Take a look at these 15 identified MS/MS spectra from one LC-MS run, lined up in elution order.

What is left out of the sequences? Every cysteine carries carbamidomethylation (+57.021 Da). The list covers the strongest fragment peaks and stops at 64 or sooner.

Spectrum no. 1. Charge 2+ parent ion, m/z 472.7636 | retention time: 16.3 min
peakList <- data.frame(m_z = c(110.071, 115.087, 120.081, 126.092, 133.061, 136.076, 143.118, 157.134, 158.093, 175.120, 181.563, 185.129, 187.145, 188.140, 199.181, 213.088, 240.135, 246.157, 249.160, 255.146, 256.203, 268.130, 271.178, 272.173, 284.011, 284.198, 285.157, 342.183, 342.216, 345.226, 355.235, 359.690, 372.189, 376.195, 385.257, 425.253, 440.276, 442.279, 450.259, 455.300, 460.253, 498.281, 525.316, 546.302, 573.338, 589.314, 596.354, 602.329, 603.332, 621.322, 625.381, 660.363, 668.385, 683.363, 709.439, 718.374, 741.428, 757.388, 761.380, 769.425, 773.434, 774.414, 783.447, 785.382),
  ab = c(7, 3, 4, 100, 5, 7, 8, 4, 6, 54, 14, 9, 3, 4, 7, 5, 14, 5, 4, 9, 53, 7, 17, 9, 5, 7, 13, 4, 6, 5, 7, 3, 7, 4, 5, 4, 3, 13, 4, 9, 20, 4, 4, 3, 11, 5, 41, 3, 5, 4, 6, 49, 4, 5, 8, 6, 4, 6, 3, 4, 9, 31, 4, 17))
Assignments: y1 +R at 175.120 | y2 +P at 272.173 | y4 +ST at 460.253 | y5 +L at 573.338 | y7 +NS at 774.414 | b2 +K(ac)N at 285.157 | b3 +S at 372.189 | y1-NH3 at 158.093 | y2-NH3 at 255.146 | y7-NH3 at 757.388 | b2-NH3 at 268.130 | a1 at 143.118 | Imm-K(ac)-NH3 at 126.092
Proposed peptide: K(ac)NSLSTPR
P(correct): 95%
Next best: n/a

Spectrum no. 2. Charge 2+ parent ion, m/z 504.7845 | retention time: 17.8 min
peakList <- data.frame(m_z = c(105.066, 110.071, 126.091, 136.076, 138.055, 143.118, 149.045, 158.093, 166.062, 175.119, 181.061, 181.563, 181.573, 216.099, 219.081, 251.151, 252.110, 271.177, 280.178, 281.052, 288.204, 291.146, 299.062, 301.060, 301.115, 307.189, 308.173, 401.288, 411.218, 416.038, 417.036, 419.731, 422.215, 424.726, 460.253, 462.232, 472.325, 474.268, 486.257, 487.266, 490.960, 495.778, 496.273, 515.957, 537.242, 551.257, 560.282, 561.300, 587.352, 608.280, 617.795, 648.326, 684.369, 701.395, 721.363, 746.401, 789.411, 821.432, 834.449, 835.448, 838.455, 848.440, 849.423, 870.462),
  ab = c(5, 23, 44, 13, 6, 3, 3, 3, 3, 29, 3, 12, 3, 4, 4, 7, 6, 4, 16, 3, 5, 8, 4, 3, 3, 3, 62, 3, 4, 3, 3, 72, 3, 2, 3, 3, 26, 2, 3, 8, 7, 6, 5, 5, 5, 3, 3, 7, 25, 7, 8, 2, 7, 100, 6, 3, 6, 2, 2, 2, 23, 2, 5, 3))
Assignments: y1 +R at 175.119 | y2 +L at 288.204 | y3 +L at 401.288 | y4 +A at 472.325 | y5 +D at 587.352 | y6 +N at 701.395 | y7 +H at 838.455 | y7++ at 419.731 | b2 +K(ac)H at 308.173 | b3 +N at 422.215 | b4 +D at 537.242 | b5 +A at 608.280 | b6 +L at 721.363 | b7 +L at 834.449 | y1-NH3 at 158.093 | y2-NH3 at 271.177 | y6-NH3 at 684.369 | y7-NH3 at 821.432 | y7-NH3++ at 411.218 | b2-NH3 at 291.146 | a1 at 143.118 | a2 at 280.178 | p-H2O++ at 495.778 | p-NH3++ at 496.273 | int HN at 252.110 | int NDA at 301.115 | Imm-H at 110.071 | Imm-K(ac)-NH3 at 126.091 | b7 iso1 at 835.448
Proposed peptide: K(ac)HNDALLR
P(correct): 99%
Next best: n/a

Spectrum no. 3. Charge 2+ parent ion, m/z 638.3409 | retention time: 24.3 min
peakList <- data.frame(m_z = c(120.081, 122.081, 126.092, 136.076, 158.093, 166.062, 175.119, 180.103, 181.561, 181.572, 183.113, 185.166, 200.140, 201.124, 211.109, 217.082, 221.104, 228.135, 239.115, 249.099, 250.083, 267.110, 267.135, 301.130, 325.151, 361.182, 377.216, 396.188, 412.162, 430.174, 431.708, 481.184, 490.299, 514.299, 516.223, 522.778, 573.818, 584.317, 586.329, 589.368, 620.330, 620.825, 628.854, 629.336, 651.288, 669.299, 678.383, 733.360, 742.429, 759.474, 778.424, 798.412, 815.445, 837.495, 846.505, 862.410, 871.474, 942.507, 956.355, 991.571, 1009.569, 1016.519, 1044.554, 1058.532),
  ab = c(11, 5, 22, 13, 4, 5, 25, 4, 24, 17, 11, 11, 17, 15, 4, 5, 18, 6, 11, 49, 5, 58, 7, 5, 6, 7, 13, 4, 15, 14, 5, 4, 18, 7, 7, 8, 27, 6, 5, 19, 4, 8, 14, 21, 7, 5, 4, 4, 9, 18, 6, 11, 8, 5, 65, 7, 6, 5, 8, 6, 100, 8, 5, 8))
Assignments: y1 +R at 175.119 | y3 +TT at 377.216 | y4 +I at 490.299 | y5 +V at 589.368 | y6 +K(ac) at 759.474 | y7 +S at 846.505 | y8 +Y at 1009.569 | y9++ +H at 573.818 | b2 +EH at 267.110 | b3 +Y at 430.174 | y1-NH3 at 158.093 | b2-H2O at 249.099 | b3-H2O at 412.162 | b5-H2O at 669.299 | a2 at 239.115 | p-H2O++ at 629.336 | int HY at 301.130 | Imm-K(ac)-NH3 at 126.092 | Imm-Y at 136.076
Proposed peptide: EHYSK(ac)VITTR
P(correct): 99%
Next best: n/a

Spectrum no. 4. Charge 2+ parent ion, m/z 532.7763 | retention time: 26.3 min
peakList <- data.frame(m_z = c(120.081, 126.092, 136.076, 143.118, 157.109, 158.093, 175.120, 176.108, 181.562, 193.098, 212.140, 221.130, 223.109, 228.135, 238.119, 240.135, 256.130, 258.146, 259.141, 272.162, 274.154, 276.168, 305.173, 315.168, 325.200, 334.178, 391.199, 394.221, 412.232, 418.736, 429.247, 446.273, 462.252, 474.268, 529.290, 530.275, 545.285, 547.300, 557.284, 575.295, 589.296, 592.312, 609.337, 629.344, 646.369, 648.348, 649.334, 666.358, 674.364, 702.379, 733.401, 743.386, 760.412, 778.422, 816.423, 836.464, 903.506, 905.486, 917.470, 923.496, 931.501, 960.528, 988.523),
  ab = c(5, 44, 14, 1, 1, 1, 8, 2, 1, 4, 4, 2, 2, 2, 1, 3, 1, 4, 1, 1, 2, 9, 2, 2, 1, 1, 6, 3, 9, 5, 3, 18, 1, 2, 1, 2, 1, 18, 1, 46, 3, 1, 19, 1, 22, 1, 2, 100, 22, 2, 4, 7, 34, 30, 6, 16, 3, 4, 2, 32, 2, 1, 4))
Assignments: y1 +R at 175.120 | y3 +K(ac)E at 474.268 | y4 +D at 589.296 | y5 +L at 702.379 | y6 +N at 816.423 | y7 +T at 917.470 | y1-H2O at 157.109 | y1-NH3 at 158.093 | a2 at 221.130 | Imm-F at 120.081 | Imm-K(ac)-NH3 at 126.092 | Imm-K(ac) at 143.118
Proposed peptide: FTNLDK(ac)ER
P(correct): 90%
Next best: n/a

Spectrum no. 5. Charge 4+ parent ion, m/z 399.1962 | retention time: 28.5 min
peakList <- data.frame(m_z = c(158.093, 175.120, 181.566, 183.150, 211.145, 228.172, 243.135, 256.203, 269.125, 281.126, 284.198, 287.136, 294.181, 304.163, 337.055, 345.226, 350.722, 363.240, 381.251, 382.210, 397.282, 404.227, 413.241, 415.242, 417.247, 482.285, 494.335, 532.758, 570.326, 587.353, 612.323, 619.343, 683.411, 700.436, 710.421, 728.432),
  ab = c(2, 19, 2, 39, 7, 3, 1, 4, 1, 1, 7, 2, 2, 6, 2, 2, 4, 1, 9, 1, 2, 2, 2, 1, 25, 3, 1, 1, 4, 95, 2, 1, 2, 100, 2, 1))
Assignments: y1 +R at 175.120 | y4 +GIH at 482.285 | y5 +H at 619.343 | y9++ at 532.758 | y1-NH3 at 158.093
Proposed peptide: NNSTIGDLCHGIHR
P(correct): 90%
Next best: n/a

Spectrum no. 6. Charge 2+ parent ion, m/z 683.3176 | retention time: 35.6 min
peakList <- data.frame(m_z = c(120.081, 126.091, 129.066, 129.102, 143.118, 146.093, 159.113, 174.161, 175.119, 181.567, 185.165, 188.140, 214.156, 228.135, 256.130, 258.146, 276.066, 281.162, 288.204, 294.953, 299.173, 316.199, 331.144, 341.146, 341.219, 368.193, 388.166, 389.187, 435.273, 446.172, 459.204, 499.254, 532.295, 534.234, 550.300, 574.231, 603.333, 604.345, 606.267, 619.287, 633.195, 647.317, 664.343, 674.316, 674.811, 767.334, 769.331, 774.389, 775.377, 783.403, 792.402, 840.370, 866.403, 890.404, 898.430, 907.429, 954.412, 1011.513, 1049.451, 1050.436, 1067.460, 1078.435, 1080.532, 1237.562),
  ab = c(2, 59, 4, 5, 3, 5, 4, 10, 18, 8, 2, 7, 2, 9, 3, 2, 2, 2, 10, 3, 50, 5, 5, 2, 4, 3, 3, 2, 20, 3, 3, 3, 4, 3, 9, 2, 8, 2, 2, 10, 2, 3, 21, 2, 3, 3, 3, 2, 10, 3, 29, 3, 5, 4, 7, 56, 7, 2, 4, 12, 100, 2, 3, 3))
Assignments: y1 +R at 175.119 | y2 +L at 288.204 | y3 +F at 435.273 | y4 +D at 550.300 | y5 +N at 664.343 | y6 +Q at 792.402 | y7 +D at 907.429 | y8 +C at 1067.460 | y8++ at 534.234 | y9 +K(ac) at 1237.562 | y9++ at 619.287 | b2 +AG at 129.066 | b3 +K(ac) at 299.173 | b4 +C at 459.204 | b5 +D at 574.231 | b9 at 1078.435 | y4-H2O at 532.295 | y5-NH3 at 647.317 | y6-H2O at 774.389 | y6-NH3 at 775.377 | y7-NH3 at 890.404 | y8-H2O at 1049.451 | y8-NH3 at 1050.436 | b3-H2O at 281.162 | p-H2O++ at 674.316 | int GK(ac) at 228.135 | int CD at 276.066 | int K(ac)C at 331.144 | int GK(ac)C at 388.166 | int K(ac)CD at 446.172 | Imm-F at 120.081 | Imm-K(ac)-NH3 at 126.091 | Imm-K(ac) at 143.118
Proposed peptide: AGK(ac)CDQNDFLR
P(correct): 99%
Next best: n/a
Probably co-isolated: ANNLNAYMDANR, charge 2, m/z 683.82; its peaks: y5 at 606.267 | y6 at 769.331 | y7 at 840.370 | y8 at 954.412

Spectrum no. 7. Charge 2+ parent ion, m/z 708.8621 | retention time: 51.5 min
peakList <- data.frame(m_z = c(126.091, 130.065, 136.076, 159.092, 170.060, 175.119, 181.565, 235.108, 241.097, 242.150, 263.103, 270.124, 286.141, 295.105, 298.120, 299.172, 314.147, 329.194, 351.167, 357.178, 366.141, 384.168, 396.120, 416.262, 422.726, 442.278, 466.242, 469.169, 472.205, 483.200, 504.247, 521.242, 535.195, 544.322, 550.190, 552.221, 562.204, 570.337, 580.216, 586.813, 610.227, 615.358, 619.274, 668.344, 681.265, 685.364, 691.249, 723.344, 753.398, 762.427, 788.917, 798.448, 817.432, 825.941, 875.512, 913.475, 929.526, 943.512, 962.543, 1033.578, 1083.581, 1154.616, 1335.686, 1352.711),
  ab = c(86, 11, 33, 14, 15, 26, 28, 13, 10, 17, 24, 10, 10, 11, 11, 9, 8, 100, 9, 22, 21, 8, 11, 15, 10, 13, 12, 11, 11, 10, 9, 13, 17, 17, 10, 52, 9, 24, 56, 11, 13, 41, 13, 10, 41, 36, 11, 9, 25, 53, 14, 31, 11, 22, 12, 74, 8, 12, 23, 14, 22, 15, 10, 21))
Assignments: y1 +R at 175.119 | y3 +PG at 329.194 | y4 +I at 442.278 | y5 +Q at 570.337 | y6 +D at 685.364 | y7 +I at 798.448 | y8 +D at 913.475 | y9 +K(ac) at 1083.581 | y10 +A at 1154.616 | b2 +FD at 263.103 | b4 +AK(ac) at 504.247 | b5 +D at 619.274 | y6-NH3 at 668.344 | a2 at 235.108 | int DAK(ac) at 357.178 | int DAK(ac)D at 472.205 | Imm-K(ac)-NH3 at 126.091
Proposed peptide: FDAK(ac)DIDQIPGR
P(correct): 99%
Next best: n/a

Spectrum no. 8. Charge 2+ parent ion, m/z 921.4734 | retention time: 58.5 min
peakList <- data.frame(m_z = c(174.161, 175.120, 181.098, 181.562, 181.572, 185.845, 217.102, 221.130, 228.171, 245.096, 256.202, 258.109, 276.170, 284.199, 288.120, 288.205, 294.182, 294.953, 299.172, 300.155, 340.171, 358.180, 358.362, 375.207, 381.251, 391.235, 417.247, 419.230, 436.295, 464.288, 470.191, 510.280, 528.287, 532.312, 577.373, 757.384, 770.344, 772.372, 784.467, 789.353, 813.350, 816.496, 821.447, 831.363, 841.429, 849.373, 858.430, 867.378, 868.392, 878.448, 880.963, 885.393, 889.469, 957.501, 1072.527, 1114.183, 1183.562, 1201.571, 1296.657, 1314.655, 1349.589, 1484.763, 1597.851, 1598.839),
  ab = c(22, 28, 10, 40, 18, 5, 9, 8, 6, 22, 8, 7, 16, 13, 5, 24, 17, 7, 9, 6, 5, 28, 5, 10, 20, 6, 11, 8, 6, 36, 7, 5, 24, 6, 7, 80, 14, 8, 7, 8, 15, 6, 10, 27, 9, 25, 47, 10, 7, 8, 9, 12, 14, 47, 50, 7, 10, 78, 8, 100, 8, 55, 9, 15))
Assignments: y1 +R at 175.120 | y2 +L at 288.205 | y3 +E at 417.247 | y6 +PNE at 757.384 | y7 +T at 858.430 | y8 +V at 957.501 | y9 +D at 1072.527 | y10 +E at 1201.571 | y11 +L at 1314.655 | y12 +K(ac) at 1484.763 | y13 +L at 1597.851 | b2 +M(ox)P at 245.096 | b3 +L at 358.180 | b4 +K(ac) at 528.287 | b11 at 1296.657 | y10-H2O at 1183.562 | b2-CH4SO at 181.098 | b3-CH4SO at 294.182 | b3-H2O at 340.171 | b4-CH4SO at 464.288 | b4-H2O at 510.280 | b5-CH4SO at 577.373 | b7-CH4SO at 821.447 | a2 at 217.102 | p-CH4SO++ at 889.469 | int LK(ac)-CO at 256.202 | int LK(ac) at 284.199 | int PLK(ac) at 381.251 | int PNEE at 470.191
Proposed peptide: M(ox)PLK(ac)LEDVTPNEELR
P(correct): 99%
Next best: n/a

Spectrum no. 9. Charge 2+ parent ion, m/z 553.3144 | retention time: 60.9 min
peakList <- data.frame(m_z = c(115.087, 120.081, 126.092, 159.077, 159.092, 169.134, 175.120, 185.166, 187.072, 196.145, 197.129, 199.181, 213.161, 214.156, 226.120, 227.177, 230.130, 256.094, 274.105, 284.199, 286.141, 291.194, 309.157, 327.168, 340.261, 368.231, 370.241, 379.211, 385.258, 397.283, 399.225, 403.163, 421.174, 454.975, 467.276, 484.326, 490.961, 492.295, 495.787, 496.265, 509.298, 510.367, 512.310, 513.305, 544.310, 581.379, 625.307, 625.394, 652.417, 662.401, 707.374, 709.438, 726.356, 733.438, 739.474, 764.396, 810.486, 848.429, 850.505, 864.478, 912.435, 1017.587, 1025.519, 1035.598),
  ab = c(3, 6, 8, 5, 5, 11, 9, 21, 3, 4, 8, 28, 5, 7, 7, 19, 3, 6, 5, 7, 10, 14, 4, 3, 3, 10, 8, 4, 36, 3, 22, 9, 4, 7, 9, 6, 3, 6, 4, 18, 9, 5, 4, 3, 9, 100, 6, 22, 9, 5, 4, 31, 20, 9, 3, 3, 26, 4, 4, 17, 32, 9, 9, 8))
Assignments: y1 +R at 175.120 | y3 +GF at 379.211 | y4 +L at 492.295 | y5 +K(ac) at 662.401 | y6 +A at 733.438 | y7 +M at 864.478 | a2 at 214.156 | p-H2O++ at 544.310 | Imm-F at 120.081 | Imm-K(ac)-NH3 at 126.092
Proposed peptide: QIMAK(ac)LGFR
P(correct): 90%
Next best: n/a
Probably co-isolated: LVDASFIWTEPHSR, charge 3, m/z 553.28; its peaks: b2 at 213.161 | b4 at 399.225 | y4 at 496.265 | y5 at 625.307 | y6 at 726.356 | y7 at 912.435 | y8 at 1025.519

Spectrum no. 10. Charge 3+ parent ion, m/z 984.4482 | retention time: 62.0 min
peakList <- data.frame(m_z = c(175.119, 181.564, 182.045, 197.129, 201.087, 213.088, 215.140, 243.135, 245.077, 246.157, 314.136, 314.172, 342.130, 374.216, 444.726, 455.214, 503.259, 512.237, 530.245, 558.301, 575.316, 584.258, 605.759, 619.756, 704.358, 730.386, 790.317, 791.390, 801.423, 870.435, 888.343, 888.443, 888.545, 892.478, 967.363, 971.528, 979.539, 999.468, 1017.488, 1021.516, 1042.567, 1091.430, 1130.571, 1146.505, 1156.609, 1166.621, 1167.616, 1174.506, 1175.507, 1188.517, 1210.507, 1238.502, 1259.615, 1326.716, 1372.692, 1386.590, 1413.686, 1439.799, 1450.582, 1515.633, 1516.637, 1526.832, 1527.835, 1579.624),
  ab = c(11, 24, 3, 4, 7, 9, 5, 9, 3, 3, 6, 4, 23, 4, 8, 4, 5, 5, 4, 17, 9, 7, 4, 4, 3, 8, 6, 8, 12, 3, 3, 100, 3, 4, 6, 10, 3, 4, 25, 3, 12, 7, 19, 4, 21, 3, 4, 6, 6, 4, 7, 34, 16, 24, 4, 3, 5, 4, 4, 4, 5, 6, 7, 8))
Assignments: y1 +R at 175.119 | y5 at 575.316 | y6 +E at 704.358 | y7 +S at 791.390 | y8 +P at 888.443 | y8++ at 444.726 | y9 +E at 1017.488 | y10 +L at 1130.571 | y11 +E at 1259.615 | y12 +I at 1372.692 | b8 at 1091.430 | b9 +F at 1238.502 | b9++ at 619.756 | b11 +PD at 1450.582 | b12 +E at 1579.624 | b12++ at 790.317 | y8-H2O at 870.435 | y9-H2O at 999.468 | b9-CH4SO at 1174.506 | b11-CH4SO at 1386.590 | b12-CH4SO at 1515.633 | a9 at 1210.507 | int PD at 213.088 | int EI-CO at 215.140 | int EI at 243.135 | int ED at 245.077 | int EPS at 314.136 | int AIE at 314.172 | int PDE at 342.130 | int PDEI at 455.214 | int PDEIE at 584.258 | b9-CH4SO iso1 at 1175.507 | b12-CH4SO iso1 at 1516.637
Proposed peptide: DM(ox)EK(ac)EDREFPDEIELEPSESAIER
P(correct): 98%
Next best: n/a

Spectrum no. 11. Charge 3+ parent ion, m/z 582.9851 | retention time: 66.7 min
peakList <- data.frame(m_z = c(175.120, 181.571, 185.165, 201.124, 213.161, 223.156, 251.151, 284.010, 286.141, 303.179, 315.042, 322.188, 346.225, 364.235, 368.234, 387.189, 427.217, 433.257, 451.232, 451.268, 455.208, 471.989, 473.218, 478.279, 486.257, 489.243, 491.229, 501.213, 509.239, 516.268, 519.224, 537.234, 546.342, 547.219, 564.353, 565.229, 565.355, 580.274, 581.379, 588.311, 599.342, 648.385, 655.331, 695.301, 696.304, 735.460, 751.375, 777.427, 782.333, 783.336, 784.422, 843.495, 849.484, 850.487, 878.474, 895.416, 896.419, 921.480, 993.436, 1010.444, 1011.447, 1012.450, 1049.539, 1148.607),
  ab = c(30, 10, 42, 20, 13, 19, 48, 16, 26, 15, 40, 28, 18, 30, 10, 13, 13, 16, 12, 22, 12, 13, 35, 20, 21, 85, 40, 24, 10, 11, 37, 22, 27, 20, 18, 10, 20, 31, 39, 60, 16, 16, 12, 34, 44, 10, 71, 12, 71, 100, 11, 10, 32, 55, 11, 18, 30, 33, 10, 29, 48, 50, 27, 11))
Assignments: y1 +R at 175.120 | y3 +GA at 303.179 | y5 +GE at 489.243 | y6 +V at 588.311 | y7 +Y at 751.375 | y8 +K(ac) at 921.480 | y9 +Q at 1049.539 | y10 +V at 1148.607 | b2 +VI at 213.161 | b5 +GSE at 486.257 | b6 +L at 599.342 | y9-H2O++ at 516.268 | a2 at 185.165 | int VGE at 286.141 | int IGSE at 387.189
Proposed peptide: VIGSELVQK(ac)YVGEGAR
P(correct): 99%
Next best: n/a

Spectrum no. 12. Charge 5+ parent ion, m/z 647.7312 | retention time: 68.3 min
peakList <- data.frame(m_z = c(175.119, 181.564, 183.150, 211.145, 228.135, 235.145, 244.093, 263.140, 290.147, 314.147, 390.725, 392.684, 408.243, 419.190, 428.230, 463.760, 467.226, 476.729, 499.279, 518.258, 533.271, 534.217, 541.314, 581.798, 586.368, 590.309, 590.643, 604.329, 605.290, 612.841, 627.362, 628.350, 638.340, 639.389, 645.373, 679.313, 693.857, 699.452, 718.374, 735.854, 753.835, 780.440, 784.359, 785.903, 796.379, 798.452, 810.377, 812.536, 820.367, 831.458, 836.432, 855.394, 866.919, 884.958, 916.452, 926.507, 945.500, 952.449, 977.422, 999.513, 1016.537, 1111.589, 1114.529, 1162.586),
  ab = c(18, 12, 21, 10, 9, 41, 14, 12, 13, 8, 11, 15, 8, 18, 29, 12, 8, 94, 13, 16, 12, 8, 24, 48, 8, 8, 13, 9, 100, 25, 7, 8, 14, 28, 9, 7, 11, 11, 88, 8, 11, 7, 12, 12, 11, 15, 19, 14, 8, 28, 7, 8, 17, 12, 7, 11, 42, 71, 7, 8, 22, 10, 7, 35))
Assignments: y1 +R at 175.119 | y2 +D at 290.147 | y3 +E at 419.190 | y4 +D at 534.217 | y6 +HL at 784.359 | y6++ at 392.684 | y7 +A at 855.394 | y8 +P at 952.449 | y8++ at 476.729 | y9++ +L at 533.271 | y10 +P at 1162.586 | y10++ at 581.798 | y11++ +L at 638.340 | b2 +YV at 263.140 | b8 at 977.422 | b13++ at 753.835 | b14++ +I at 810.377 | b15++ +I at 866.919 | b16++ +V at 916.452 | y12-NH3++ at 693.857 | a2 at 235.145 | int LP-CO at 183.150 | int LP at 211.145 | int LN at 228.135 | int DQ at 244.093
Proposed peptide: YVDQLNEDPHTHGIIVQLPLPAHLDEDR
P(correct): 99%
Next best: n/a

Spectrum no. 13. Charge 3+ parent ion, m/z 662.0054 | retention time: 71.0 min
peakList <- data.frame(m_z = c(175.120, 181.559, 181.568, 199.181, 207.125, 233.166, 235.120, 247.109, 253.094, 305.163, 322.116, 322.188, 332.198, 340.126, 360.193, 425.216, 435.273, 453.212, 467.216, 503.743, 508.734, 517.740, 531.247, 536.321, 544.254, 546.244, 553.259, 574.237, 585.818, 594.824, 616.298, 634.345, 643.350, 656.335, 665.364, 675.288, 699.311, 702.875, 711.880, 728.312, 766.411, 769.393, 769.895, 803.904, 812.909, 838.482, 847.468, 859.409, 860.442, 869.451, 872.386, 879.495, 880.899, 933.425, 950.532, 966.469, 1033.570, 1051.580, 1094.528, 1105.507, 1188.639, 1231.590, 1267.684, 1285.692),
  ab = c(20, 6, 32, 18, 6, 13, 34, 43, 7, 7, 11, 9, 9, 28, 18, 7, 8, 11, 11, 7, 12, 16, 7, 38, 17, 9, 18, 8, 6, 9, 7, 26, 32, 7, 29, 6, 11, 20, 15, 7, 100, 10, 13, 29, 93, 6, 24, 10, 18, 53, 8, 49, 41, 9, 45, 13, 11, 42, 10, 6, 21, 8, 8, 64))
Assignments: y1 +R at 175.120 | y2 +F at 322.188 | y3 +I at 435.273 | y4 +T at 536.321 | y5 +E at 665.364 | y6 +T at 766.411 | y7 +I at 879.495 | y8 +A at 950.532 | y9 +T at 1051.580 | y10 +H at 1188.639 | y10++ at 594.824 | y11 +P at 1285.692 | y11++ at 643.350 | y12++ +H at 711.880 | y13++ +D at 769.393 | y14++ +S at 812.909 | y15++ +L at 869.451 | b2 +(ac)-GF at 247.109 | b3 +L at 360.193 | b6 +SDH at 699.311 | b8 +PH at 933.425 | b8++ at 467.216 | b9++ +T at 517.740 | b10 +A at 1105.507 | b10++ at 553.259 | y2-NH3 at 305.163 | y9-H2O at 1033.570 | y10-H2O++ at 585.818 | y11-H2O at 1267.684 | y11-H2O++ at 634.345 | y12-H2O++ at 702.875 | y14-H2O++ at 803.904 | y15-H2O++ at 860.442 | b9-H2O++ at 508.734 | b10-H2O++ at 544.254 | a3 at 332.198 | p-NH3+++ at 656.335 | int HP-CO at 207.125 | int HP at 235.120 | int DH at 253.094 | int SDH-H2O at 322.116 | int SDH at 340.126 | int LSDH at 453.212 | y13++ iso1 at 769.895
Proposed peptide: (ac)-GFLSDHPHTAITETIFR
P(correct): 99%
Next best: n/a

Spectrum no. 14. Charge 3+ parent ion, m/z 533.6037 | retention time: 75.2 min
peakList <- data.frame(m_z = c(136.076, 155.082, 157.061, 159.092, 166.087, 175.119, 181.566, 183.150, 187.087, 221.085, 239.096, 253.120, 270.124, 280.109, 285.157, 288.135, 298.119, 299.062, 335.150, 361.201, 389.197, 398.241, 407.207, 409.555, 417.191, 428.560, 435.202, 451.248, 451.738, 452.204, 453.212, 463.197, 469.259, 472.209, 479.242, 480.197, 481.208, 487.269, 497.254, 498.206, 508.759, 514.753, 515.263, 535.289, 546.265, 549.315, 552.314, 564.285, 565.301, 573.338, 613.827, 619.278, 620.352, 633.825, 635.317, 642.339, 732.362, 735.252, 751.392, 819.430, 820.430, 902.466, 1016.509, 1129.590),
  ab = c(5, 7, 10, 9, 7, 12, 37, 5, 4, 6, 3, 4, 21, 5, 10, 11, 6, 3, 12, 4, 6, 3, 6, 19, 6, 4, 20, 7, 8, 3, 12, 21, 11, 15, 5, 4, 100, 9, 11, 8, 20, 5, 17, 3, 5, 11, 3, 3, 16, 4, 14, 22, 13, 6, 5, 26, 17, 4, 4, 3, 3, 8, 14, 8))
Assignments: y1 +R at 175.119 | y2 +C at 335.150 | y3 +H at 472.209 | y4 +F at 619.278 | y5 +L at 732.362 | y6 +K(ac) at 902.466 | y6++ at 451.738 | y7 +N at 1016.509 | y7++ at 508.759 | y8 +L at 1129.590 | y8++ at 565.301 | y9++ +P at 613.827 | y9+++ at 409.555 | y10++ +G at 642.339 | y10+++ at 428.560 | y10-NH3++ at 633.825 | b2-H2O at 298.119 | a2 at 288.135 | int LNK(ac) at 398.241 | Imm-W at 159.092
Proposed peptide: EWGPLNK(ac)LFHCR
P(correct): 99%
Next best: n/a

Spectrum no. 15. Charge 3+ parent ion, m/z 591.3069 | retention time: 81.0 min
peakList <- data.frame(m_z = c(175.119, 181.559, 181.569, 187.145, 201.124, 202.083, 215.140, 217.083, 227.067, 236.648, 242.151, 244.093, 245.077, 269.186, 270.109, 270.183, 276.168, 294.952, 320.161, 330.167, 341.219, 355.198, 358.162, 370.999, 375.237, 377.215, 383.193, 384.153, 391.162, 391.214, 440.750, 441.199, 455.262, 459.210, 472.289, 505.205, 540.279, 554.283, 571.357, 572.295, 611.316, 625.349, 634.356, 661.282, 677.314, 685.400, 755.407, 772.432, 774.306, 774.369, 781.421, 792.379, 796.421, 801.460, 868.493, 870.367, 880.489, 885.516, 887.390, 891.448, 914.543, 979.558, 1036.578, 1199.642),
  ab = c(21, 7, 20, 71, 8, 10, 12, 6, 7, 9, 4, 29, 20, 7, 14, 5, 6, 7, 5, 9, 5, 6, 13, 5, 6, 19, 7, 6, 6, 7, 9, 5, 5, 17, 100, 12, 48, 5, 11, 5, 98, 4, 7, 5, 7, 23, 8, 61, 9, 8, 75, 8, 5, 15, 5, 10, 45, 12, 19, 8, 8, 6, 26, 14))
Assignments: y1 +R at 175.119 | y3 +LS at 375.237 | y4 +P at 472.289 | y4++ at 236.648 | y5 +V at 571.357 | y6 +N at 685.400 | y7 +S at 772.432 | y8 +L at 885.516 | y12++ at 634.356 | b2 +DQ at 244.093 | b3 +F at 391.162 | b4 +N at 505.205 | b7 +PGD at 774.306 | b8 +L at 887.390 | y4-NH3 at 455.262 | y7-NH3 at 755.407 | y8-NH3 at 868.493 | y12-H2O++ at 625.349 | b2-NH3 at 227.067 | b8-NH3 at 870.367 | int PGD at 270.109 | int PGDL at 383.193 | int NPGD at 384.153
Proposed peptide: DQFNPGDLLSNVPLSR
P(correct): 99%
Next best: n/a

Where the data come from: The biological material was derived from Saccharomyces cerevisiae. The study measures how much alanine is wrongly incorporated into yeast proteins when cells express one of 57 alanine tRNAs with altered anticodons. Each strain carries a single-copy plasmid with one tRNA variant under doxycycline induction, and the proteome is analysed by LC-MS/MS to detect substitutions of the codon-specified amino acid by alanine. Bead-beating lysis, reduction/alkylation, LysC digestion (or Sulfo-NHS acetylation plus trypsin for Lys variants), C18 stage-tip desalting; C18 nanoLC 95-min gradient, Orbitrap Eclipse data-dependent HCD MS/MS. Conditions of this sample: material: cells; medium: medium lacking leucine and uracil. Proteins were cut into peptides with trypsin. Instrument and fragmentation method: Orbitrap Eclipse, HCD.